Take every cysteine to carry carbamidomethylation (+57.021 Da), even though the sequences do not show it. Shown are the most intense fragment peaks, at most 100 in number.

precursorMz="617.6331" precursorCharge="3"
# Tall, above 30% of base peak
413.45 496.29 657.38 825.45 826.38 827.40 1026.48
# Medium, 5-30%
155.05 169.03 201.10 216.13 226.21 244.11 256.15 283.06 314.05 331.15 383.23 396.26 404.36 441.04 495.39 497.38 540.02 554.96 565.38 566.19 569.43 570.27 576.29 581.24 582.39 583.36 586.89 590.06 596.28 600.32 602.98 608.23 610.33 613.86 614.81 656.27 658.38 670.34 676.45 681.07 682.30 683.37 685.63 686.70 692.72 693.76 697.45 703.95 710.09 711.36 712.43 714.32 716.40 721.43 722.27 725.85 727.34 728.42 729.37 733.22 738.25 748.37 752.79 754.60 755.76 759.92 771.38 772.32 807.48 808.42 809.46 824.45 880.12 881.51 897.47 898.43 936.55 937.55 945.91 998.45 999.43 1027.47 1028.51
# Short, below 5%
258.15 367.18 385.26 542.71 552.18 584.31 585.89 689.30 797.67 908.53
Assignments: y1 +K[Label:13C(6)15N(2)] = 155.05, y2 +T = 256.15, y3 +E = 385.26, y5 +SQ = 600.32, y6 +G = 657.38, y7 +A = 728.42, y8 +P = 825.45, y8(2+) = 413.45, b3 +R[Label:13C(6)15N(4)]SE = 383.23, b4 +L = 496.29, b5 +S = 583.36, b6 +Q = 711.36, b7 +D = 826.38, b8 +A = 897.47, b9 +E = 1026.48, y5-H2O = 582.39, b5-H2O = 565.38, a2 = 226.21, b7-H2O or y8-NH3 = 808.42, b4 iso1 = 497.38, b5 iso1 = 584.31, y6 iso1 = 658.38, b6 iso1 = 712.43, y7 iso1 = 729.37, b7 iso1 = 827.40, b8 iso1 = 898.43, b9 iso1 = 1027.47
Interpretation: R[Label:13C(6)15N(4)]SELSQDAEPAGSQETK[Label:13C(6)15N(2)] (very high)
Elemental formula: C61[13C]12H121N17[15N]6O32
Calculated monoisotopic mass: 1849.8773 Da
Matched intensity: 52%
Protein match: U3 small nucleolar RNA-associated protein 14 homolog A (UTP14A, Q9BVJ6)
Protein's organism: Homo sapiens

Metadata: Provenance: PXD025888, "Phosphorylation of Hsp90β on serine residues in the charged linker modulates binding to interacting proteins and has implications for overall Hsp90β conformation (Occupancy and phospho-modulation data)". The sample under study is from Homo sapiens. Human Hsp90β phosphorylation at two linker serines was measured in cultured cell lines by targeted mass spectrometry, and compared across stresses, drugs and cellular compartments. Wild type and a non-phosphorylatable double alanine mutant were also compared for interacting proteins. Acquired on Orbitrap Fusion. Low-resolution MS/MS; allow 0.5 m/z on fragment masses.